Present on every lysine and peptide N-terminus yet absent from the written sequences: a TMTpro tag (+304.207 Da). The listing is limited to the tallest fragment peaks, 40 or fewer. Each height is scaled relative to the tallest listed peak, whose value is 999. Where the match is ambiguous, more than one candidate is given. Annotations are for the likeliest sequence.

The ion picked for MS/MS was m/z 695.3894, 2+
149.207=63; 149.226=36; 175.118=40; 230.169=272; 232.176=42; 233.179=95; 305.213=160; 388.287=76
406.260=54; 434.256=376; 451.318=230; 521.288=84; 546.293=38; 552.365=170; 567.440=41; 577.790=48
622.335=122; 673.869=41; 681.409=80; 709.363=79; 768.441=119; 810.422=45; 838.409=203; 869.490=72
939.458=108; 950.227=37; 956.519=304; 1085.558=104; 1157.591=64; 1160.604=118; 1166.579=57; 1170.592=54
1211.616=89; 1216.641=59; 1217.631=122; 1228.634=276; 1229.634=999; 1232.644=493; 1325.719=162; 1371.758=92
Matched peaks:
b1: 434.26
y6: 956.52
y1: 451.32
b5: 838.41
y2: 552.37
tag ion: 305.21
b3: 622.34
y4: 768.44
b6: 939.46
b2: 521.29
y3: 681.41
b4: 709.36
y5: 869.49
a1: 406.26
Likeliest peptide: ESTSETK, 0.99
Calculated monoisotopic mass: 1388.7644 Da; Mass error: -0.1 ppm; Precursor neutral mass: 1388.764 Da; Order taken from the database: none

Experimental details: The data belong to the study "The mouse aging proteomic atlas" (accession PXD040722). Species of origin: Mus musculus. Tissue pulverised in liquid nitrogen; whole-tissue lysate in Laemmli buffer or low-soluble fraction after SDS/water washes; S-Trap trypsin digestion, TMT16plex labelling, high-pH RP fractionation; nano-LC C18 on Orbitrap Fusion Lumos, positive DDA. The enzyme used for digestion was trypsin. MS instrument: Orbitrap Fusion Lumos.